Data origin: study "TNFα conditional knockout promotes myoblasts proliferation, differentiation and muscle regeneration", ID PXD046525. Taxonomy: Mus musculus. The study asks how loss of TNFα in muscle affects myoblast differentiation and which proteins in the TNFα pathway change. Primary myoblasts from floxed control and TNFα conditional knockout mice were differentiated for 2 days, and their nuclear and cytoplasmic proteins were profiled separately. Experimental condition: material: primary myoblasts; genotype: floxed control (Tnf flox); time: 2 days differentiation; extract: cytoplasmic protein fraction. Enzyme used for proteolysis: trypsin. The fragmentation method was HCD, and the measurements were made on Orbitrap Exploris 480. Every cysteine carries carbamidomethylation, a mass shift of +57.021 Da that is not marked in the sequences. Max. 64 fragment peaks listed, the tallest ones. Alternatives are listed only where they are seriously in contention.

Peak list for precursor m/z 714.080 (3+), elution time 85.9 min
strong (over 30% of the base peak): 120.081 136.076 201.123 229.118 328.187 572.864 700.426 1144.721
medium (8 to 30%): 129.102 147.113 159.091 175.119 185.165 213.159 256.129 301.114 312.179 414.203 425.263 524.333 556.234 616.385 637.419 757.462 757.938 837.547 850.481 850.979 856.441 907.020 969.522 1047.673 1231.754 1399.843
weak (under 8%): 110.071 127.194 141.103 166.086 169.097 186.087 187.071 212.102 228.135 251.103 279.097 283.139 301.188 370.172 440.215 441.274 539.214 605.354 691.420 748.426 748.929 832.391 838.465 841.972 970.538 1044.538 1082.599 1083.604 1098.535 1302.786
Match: DIVINAN[Deamidated]PASPPLSLLVLHR
ID confidence: 90%
Alternative assignments: DIVIN[Deamidated]ANPASPPLSLLVLHR, probability 10%
The site of the modification is ambiguous.
Modified residues: deamidation on N7
Calculated monoisotopic mass: 2139.2052 Da
Matched intensity: 73%
Backbone bonds with an ion: 14 of 19
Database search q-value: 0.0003
Protein's organism: Mus musculus
Precursor neutral mass: 2139.218 Da
Peak labels, taking the likeliest candidate:
y10 1144.721
b2 229.118
y10 2+ 572.864
a2 201.123
b3 328.187
y13 2+ 700.426
y11 1231.754
y9 1047.673
internal IV-CO 185.165
y13 1399.843
y17 2+ 907.020
y4 524.333
y16 2+ isotope 850.979
internal NAN[Deamidated] 301.114
y11 2+ 616.385
y16 2+ 850.481
y1 175.119
y3 425.263
internal PAS 256.129
y14 2+ 757.938
y5 637.419
internal IV 213.159
y2 312.179
b4 441.274
y14-H2O 2+ 748.929
y12 1302.786
internal PA 169.097
internal NA 186.087
internal AN[Deamidated] 187.071
internal IN 228.135
Imm-H 110.071
y16-NH3 2+ 841.972
internal PA-CO 141.103
y13-H2O 2+ 691.420